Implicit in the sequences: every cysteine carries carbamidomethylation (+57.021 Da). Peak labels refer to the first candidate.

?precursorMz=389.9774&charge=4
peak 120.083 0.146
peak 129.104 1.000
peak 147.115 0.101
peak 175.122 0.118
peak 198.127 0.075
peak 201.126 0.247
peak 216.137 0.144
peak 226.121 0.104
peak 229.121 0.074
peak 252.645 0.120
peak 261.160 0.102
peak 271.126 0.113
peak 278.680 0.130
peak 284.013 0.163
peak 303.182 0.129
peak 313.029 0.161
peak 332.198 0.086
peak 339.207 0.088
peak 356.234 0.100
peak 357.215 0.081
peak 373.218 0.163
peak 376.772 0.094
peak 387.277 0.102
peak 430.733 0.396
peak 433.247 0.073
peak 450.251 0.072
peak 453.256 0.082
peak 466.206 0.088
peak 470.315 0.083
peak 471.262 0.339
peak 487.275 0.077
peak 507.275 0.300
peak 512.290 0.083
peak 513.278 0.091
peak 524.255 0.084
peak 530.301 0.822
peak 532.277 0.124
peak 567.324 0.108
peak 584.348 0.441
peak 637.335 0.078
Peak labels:
| m/z | ion |
|---|---|
| 147.115 | y1 +K |
| 261.160 | y2 +N |
| 332.198 | y3 +A |
| 433.247 | y4 +T |
| 530.301 | y5 +P |
| 373.218 | y7²⁺ +SK |
| 430.733 | y8²⁺ +D |
| 487.275 | y9²⁺ +L |
| 470.315 | b4 |
| 129.104 | y1-H2O |
| 512.290 | y5-H2O |
| 513.278 | y5-NH3 |
| 356.234 | internal KNI |
Candidate sequences:
1. VKKNILDSKPTANK as its M+1 isotope (0.60)
2. VKKN[Deamidated]ILDSKPTANK (0.30)
Protein: Coronin-1C (CORO1C, Q9ULV4)
Position in protein: 405-418

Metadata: The sample was taken from Homo sapiens. Spectra were acquired by HCD fragmentation.